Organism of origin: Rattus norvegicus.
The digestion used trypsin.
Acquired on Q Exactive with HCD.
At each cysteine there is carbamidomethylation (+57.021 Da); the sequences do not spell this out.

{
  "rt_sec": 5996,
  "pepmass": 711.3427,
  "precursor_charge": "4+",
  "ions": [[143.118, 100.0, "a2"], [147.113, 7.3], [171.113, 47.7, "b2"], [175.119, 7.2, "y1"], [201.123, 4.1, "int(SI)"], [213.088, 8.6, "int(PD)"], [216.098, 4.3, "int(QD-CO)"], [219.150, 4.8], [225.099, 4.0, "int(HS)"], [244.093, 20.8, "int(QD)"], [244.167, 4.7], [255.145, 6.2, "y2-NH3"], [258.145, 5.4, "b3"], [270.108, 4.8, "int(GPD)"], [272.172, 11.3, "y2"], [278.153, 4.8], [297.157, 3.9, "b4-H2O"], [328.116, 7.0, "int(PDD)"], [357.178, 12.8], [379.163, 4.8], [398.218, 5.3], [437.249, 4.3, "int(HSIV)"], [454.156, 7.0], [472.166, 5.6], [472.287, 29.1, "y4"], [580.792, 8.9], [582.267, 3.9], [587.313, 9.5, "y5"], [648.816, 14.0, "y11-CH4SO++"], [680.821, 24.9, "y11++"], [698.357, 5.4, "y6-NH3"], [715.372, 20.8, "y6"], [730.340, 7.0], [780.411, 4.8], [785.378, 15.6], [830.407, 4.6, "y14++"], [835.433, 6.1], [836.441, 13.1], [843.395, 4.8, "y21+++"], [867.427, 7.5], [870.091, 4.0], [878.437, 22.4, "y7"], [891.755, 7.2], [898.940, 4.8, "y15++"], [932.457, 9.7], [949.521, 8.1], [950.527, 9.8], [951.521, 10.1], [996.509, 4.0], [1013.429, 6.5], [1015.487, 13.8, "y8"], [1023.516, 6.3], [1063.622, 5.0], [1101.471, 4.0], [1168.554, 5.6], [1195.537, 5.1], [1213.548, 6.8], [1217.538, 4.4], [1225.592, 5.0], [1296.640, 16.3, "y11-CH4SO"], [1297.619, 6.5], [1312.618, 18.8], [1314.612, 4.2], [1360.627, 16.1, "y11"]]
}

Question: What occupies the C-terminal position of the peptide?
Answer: Arginine, R.

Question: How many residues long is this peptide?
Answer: Residues: 25.

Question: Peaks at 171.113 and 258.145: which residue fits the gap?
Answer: The spacing of 87.032 matches serine (S), whose residue mass is 87.032.

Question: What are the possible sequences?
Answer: AVSGPDDYLQHSIVPTM[+15.9949]HYQDSLPR
ID confidence: fairly confident

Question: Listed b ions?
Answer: b2 and b3.

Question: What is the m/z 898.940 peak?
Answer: m/z 898.940 is assigned as y15++, that is, the last 15 residues (HSIVPTMHYQDSLPR), charge 2+.

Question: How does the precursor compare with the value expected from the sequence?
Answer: m/z (calc) = 711.3421; error = +0.9 ppm.